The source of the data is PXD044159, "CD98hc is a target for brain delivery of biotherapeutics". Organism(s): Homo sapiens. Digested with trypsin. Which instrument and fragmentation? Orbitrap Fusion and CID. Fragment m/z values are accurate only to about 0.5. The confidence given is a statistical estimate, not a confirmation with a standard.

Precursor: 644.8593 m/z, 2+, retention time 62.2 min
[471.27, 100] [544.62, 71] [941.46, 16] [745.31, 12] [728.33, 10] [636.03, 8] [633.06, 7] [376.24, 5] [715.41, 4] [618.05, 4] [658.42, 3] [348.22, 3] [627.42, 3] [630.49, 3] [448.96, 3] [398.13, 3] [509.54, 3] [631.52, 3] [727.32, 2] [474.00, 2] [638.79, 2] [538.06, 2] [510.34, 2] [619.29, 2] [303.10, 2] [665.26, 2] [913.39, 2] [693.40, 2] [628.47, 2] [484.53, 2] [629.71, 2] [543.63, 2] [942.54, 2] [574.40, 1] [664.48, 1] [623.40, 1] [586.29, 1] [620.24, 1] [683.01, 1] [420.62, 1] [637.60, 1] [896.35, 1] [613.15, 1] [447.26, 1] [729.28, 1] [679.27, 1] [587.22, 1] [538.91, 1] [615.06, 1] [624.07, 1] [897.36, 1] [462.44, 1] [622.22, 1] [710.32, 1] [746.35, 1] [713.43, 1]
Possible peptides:
- SLFPEGNPAK[TMT6plex] 99%
Chemical formula: C56[13C]4H94N13[15N]O17
Precursor mass error: +1.1 ppm
Explained intensity: 75%
From protein: Unconventional myosin-Ib (MYO1B, O43795)
Position in protein: 552-561
Organism: Homo sapiens
Precursor neutral mass: 1287.704 Da
Order not shown by the fragments: S1-L2, P4-E5, P8-A9
Matched peaks: y7++ (471.27), y8++ (544.62), y7 (941.46), b7 (745.31), b7-NH3 (728.33), precursor-H2O++ (636.03), y1 (376.24), y5 (715.41), y4 (658.42), b3 (348.22), b7-H2O (727.32), y7 iso1 (942.54), b7-NH3 iso1 (729.28), b7 iso1 (746.35)